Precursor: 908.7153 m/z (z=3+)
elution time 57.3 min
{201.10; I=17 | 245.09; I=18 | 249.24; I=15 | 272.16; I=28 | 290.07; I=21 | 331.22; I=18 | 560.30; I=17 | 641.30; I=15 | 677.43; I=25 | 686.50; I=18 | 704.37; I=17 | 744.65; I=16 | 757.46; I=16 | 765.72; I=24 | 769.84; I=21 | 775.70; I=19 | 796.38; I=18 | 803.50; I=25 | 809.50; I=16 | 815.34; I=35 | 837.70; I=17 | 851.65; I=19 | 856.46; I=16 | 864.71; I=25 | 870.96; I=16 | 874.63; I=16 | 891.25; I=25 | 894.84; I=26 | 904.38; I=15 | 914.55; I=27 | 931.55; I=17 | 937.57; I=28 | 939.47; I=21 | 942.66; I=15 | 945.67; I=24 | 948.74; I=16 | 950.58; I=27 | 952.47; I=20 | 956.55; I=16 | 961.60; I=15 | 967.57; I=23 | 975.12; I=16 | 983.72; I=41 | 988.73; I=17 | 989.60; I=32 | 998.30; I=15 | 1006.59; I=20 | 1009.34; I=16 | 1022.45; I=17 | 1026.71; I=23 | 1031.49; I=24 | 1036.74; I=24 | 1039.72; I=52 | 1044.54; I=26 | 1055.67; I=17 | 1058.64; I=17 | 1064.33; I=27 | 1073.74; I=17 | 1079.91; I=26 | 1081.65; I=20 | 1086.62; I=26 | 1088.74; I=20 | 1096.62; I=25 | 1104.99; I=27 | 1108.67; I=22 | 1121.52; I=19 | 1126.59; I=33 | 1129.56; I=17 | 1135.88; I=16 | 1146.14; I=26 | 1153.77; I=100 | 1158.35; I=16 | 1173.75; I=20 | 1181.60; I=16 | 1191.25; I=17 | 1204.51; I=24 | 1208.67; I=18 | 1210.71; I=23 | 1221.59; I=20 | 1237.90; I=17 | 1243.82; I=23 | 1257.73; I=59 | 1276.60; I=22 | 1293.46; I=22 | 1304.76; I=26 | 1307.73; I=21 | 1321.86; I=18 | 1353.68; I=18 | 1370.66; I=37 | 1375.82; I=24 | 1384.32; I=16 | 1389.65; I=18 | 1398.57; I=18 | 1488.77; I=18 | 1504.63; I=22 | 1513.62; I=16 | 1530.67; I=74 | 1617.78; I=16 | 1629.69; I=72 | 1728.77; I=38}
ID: SSDEPMTTFVVC[Carbamidomethyl]NEC[Carbamidomethyl]GNRWKFC[Carbamidomethyl]
Assignment confidence: near certain, 99%
Competing matches: none close
Precursor error: +0.1 ppm; Intensity explained: 25%; Bond coverage: 11 of 21; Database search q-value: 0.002; Precursor neutral mass: 2723.124 Da; Stretches of unproven order: S1-D3, T7-F9, N13-C15, G16-N17, R18-W19, K20-C22
Peak assignments: 1153.77 is y18^2 | 1530.67 is y11 | 1629.69 is y12 | 1039.72 is y16^2 | 1728.77 is y13 | 1370.66 is y10 | 815.34 is y12^2 | 272.16 is b3-H2O | 1104.99 is y17^2 | 765.72 is y11^2 | 967.57 is y7 | 290.07 is b3 | 796.38 is y5 | 1191.25 is b20-H2O^2 | 1135.88 is b19^2

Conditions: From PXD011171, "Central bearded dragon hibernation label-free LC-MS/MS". Biological source: Pogona vitticeps. Enzymatic digestion was performed using trypsin. MS instrument: Orbitrap Fusion Lumos. The fragment scans are low resolution (about ±0.5 m/z).